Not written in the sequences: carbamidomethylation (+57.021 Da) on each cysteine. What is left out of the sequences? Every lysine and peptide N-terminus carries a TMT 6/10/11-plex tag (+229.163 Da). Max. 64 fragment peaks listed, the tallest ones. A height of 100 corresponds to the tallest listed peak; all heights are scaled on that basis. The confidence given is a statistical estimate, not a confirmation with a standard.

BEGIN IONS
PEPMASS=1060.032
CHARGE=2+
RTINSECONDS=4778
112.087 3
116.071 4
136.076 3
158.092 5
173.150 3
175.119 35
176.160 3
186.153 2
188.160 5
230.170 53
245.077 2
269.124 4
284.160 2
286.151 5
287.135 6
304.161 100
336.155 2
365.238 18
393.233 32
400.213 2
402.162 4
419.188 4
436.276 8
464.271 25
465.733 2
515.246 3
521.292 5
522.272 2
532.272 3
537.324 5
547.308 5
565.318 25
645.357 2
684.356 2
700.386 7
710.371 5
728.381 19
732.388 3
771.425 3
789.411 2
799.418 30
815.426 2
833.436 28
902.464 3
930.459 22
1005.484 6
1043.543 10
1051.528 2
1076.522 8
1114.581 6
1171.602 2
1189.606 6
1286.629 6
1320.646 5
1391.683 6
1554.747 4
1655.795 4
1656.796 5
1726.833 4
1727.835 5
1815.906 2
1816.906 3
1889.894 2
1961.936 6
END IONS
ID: YATYAMLAGDTSILDER
Probability correct: 99%
Alternative assignments: none close
Mods: only the fixed ones
Calculated mass: 2118.0506 Da
Explained intensity: 93%
Cleavages seen: 16 of 16
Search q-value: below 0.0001
Source protein: Allophycocyanin beta chain (apcB, P06113)
Residues: 91-107
Taxon: Synechococcus sp.
Precursor neutral mass: 2118.049 Da
Order not shown by the fragments: none
Peak identities:
  175.119 y1
  304.161 y2
  419.188 y3
  532.272 y4
  645.357 y5
  732.388 y6
  833.436 y7
  1005.484 y9
  1076.522 y10
  1189.606 y11
  1320.646 y12
  1391.683 y13
  1554.747 y14
  1655.795 y15
  1726.833 y16
  393.233 b1
  464.271 b2
  565.318 b3
  728.381 b4
  799.418 b5
  930.459 b6
  1043.543 b7
  1114.581 b8
  1171.602 b9
  1286.629 b10
  1815.906 b15
  158.092 y1-NH3
  286.151 y2-H2O
  287.135 y2-NH3
  402.162 y3-NH3
  515.246 y4-NH3
  815.426 y7-H2O
  465.733 y8-H2O²⁺
  547.308 b3-H2O
  710.371 b4-H2O
  365.238 a1
  436.276 a2
  537.324 a3
  700.386 a4
  771.425 a5
  902.464 a6
  1051.528 p-NH3²⁺
  245.077 DE internal
  336.155 ATY internal
  112.087 R-NH3 immonium
  136.076 Y immonium
  230.170 intact tag
  1656.796 y15 iso1
  1727.835 y16 iso1
  1816.906 b15 iso1

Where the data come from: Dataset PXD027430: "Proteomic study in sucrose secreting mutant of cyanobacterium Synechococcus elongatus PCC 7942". The sample originates from Synechococcus elongatus PCC 7942 = FACHB-805. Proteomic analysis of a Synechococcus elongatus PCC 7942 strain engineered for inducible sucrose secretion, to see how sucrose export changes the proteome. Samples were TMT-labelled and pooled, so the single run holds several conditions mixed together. Recorded for this sample: strain: PCC 7942. Protease: trypsin. The experiment used Q Exactive HF as its mass spectrometer.